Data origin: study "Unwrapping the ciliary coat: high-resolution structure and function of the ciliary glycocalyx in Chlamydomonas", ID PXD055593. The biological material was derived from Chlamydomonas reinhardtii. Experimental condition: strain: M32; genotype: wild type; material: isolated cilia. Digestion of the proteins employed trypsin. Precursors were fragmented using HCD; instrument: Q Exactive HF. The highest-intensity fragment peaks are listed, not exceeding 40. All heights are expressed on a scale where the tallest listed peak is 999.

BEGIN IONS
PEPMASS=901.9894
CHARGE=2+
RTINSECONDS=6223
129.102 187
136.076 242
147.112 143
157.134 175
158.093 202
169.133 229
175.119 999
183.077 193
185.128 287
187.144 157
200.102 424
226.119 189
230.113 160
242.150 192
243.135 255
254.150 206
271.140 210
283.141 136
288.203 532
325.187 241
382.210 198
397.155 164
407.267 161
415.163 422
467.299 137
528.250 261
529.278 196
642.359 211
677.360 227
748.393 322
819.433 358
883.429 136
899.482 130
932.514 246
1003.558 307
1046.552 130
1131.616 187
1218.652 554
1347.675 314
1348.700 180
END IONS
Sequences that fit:
1. LAGTLESQALAATTAQTR (prob. 99%)
Formula: C75H131N23O28; Theoretical neutral mass: 1801.9534 Da; Bond coverage: 11 of 17; Protein's organism: Chlamydomonas reinhardtii; Observed mass: 1801.964 Da; Order not shown by the fragments: L1-A2, T4-L5, T13-T17
Peaks accounted for:
175.119  y1
677.360  y6
748.393  y7
819.433  y8
932.514  y9
1003.558  y10
1131.616  y11
1218.652  y12
1347.675  y13
185.128  b2
242.150  b3
158.093  y1-NH3
325.187  b4-H2O
157.134  a2
200.102  internal QA
230.113  internal QT
243.135  internal LE